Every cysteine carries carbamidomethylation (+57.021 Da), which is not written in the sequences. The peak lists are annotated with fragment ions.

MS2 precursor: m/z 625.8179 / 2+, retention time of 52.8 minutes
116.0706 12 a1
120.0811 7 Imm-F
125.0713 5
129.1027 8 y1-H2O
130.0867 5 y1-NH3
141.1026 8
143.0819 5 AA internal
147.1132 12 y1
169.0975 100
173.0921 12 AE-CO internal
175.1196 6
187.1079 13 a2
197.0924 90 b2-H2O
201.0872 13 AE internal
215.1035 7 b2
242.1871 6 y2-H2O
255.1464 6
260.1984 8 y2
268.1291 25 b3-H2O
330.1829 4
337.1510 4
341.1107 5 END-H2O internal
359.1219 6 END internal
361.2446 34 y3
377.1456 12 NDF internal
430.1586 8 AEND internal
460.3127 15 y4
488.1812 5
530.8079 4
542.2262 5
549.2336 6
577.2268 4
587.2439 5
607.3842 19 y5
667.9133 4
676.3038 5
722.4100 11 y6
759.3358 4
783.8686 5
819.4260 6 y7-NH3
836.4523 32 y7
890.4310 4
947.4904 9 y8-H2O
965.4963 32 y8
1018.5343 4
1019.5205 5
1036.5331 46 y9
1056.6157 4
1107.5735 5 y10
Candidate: [+42.0106]-TAAENDFVTLK (99%)
Mods: acetylation on the N-terminus | Chemical formula: C55H87N13O20 | Matched intensity: 70% | From protein: Keratin, type II cytoskeletal 2 epidermal (KRT2, P35908) | Residues: 276-286 | Neutral mass: 1249.621 Da | Order not fixed by the main ion series: none

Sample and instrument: Sampled organism(s): Homo sapiens. Sample details: clinical group: histologically normal; time: adult; material: prostate; extract: SDS-PAGE gel protein fractionation; method: gel fractionation, LTQ Orbitrap Elite; fraction: 24. Protease for the digest: trypsin. Fragment ions were generated by HCD.